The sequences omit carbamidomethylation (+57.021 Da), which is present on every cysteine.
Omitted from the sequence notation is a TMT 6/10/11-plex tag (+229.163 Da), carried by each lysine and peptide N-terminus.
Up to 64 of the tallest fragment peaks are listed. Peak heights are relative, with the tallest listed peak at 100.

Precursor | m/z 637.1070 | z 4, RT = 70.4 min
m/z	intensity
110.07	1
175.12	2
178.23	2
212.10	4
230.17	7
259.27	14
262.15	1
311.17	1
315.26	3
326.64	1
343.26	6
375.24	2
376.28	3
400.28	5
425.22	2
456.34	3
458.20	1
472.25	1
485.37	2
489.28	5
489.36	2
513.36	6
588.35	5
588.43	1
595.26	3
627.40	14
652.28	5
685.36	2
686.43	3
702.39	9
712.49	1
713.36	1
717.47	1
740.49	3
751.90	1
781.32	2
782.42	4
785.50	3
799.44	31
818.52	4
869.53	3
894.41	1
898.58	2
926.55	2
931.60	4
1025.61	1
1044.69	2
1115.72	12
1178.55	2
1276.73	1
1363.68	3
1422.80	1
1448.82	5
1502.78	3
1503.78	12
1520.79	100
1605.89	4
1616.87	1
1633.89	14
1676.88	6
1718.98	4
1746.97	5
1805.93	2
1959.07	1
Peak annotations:
mz,ion
799.44,y7
1633.89,b13
627.40,b4
1503.78,b12-NH3
702.39,y6
230.17,intact tag
1676.88,y15
513.36,b3
343.26,b1
400.28,b2
1746.97,b14
489.28,y4
588.35,y5
1718.98,a14
782.42,y7-NH3
212.10,int PN
1605.89,a13
869.53,b6
315.26,a1
740.49,b5
1502.78,b12-H2O
1805.93,y16
175.12,y1
425.22,int PNVN
485.37,a3
375.24,y3
926.55,b7
685.36,y6-NH3
262.15,y2
751.90,b12-H2O 2+
472.25,y4-NH3
110.07,imm(H)
311.17,int PNV
712.49,a5
458.20,int GRED
1616.87,b13-NH3
1025.61,y9
1276.73,b10
Proposed peptide: IGINLEGHGREDIIPNVNISR (very strong)
Chemical formula: C107[13C]4H186N33[15N]O34; Theoretical neutral mass: 2544.3975 Da; Error: +0.5 ppm; Explained intensity: 49%; Bond coverage: 17 of 20; From protein: Surfactin synthase subunit 2 (srfAB, Q04747); Position in protein: 3385-3405; Protein's organism: Bacillus subtilis; Residues the ladder does not order: H8-R10, E11-D12
Probable second peptide in the scan: LITEVIK [z=2] - y1 376.28, b2 456.34, y2 489.36, y3 588.43, b4 686.43, y4 717.47, b5 785.50, y5 818.52, b6 898.58, y6 931.60

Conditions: Source species: Bacillus subtilis PY79. Experimental condition: strain: PY79; material: mature spores; extract: high pH reversed-phase peptide fraction; fraction: 5. Digest: trypsin. Instrument used: Orbitrap Fusion.